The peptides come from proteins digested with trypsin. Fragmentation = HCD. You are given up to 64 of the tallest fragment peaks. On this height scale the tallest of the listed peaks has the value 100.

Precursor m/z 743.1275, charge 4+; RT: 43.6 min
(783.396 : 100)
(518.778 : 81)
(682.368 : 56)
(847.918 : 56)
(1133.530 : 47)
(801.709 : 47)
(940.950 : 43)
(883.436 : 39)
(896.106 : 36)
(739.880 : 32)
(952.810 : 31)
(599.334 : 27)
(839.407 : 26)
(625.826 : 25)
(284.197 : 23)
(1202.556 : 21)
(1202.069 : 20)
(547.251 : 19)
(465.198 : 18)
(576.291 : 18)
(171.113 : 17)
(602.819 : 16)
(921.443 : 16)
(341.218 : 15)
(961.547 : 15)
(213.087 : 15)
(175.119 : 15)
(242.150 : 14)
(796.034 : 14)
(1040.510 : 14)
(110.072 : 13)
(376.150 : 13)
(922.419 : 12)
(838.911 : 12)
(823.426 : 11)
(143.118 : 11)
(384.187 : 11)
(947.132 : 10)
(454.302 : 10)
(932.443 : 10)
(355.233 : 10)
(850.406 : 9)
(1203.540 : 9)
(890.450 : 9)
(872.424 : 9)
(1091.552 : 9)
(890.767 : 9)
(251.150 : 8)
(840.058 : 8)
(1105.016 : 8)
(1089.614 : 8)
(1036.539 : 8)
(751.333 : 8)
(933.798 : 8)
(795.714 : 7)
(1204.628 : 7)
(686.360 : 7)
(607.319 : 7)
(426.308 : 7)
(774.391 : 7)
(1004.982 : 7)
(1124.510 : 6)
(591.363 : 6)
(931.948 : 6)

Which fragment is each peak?
- 175.119: y1
- 599.334: y5
- 686.360: y6
- 823.426: y7
- 1036.539: y9
- 518.778: y9²⁺
- 576.291: y10²⁺
- 625.826: y11²⁺
- 682.368: y12²⁺
- 739.880: y13²⁺
- 783.396: y14²⁺
- 847.918: y15²⁺
- 883.436: y16²⁺
- 940.950: y17²⁺
- 1004.982: y18²⁺
- 1105.016: y20²⁺
- 1133.530: y21²⁺
- 1202.069: y22²⁺
- 801.709: y22³⁺
- 839.407: y23³⁺
- 872.424: y24³⁺
- 896.106: y25³⁺
- 933.798: y26³⁺
- 952.810: y27³⁺
- 171.113: b2
- 284.197: b3
- 355.233: b4
- 454.302: b5
- 961.547: b10
- 1089.614: b11
- 1204.628: b12
- 602.819: b12²⁺
- 774.391: y14-H2O²⁺
- 838.911: y15-H2O²⁺
- 931.948: y17-H2O²⁺
- 932.443: y17-NH3²⁺
- 143.118: a2
- 426.308: a5
- 242.150: GIA internal
- 251.150: IH internal
- 341.218: GIAV internal
- 110.072: H immonium

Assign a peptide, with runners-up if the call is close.
LGIAVIHGEAQDAESDLVDGRHSPPMVR, very strong

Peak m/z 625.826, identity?
The ion y11²⁺ accounts for m/z 625.826: the last 11 residues (VDGRHSPPMVR), charge 2+.

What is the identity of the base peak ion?
That peak, m/z 783.396, is y14²⁺: the last 14 residues (SDLVDGRHSPPMVR), charge 2+.

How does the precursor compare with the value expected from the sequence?
Against the calculated m/z of 743.1279, the error is -0.5 ppm.

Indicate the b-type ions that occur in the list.
b2, b3, b4, b5, b10, b11 and b12.